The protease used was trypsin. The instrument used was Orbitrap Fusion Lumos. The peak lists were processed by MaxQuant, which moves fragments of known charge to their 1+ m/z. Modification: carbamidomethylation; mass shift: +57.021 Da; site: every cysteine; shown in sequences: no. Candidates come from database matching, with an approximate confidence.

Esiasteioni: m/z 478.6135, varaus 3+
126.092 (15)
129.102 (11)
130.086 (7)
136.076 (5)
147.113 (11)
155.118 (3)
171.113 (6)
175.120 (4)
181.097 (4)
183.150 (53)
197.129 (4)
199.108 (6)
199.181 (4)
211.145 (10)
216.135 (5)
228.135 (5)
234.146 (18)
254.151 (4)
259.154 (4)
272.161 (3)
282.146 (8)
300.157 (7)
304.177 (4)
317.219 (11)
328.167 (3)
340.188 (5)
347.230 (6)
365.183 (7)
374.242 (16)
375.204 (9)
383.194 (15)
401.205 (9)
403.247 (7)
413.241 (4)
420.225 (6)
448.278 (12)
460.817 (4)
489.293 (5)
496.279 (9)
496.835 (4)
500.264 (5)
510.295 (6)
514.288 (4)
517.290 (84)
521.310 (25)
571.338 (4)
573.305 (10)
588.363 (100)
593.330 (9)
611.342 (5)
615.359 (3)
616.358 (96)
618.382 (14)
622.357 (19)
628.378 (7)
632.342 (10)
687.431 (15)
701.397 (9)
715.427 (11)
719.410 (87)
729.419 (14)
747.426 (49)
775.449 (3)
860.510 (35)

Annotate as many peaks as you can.
K(ac)-NH3 immonium 126.09 | y_1-H2O 129.10 | y_1-NH3 130.09 | y_1 147.11 | PT-CO internal 171.11 | PT-H2O internal 181.10 | VP internal 197.13 | PT internal 199.11 | GK(ac) internal 228.14 | b_2 304.18 | y_2 317.22 | y_3 374.24 | FGK(ac) internal 375.20 | b_3 403.25 | a_4 489.29 | b_4-NH3 500.26 | b_4 517.29 | y_4 521.31 | PTFGK(ac) internal 573.31 | a_5 588.36 | b_5 616.36 | y_5 622.36 | a_6 687.43 | y_6-H2O 701.40 | b_6 715.43 | y_6 719.41

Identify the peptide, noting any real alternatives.
  RFVNVVPTFGK(ac)K (confidence 90%)

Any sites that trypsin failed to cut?
The number of missed sites is 1: after R1.

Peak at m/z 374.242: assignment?
The peak at m/z 374.242 belongs to y_3, i.e. the last 3 residues (GKK), charge 1+.

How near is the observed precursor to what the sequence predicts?
Theoretical m/z = 478.6136, thus error = -0.3 ppm.

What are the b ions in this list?
b2, b3, b4, b5 and b6.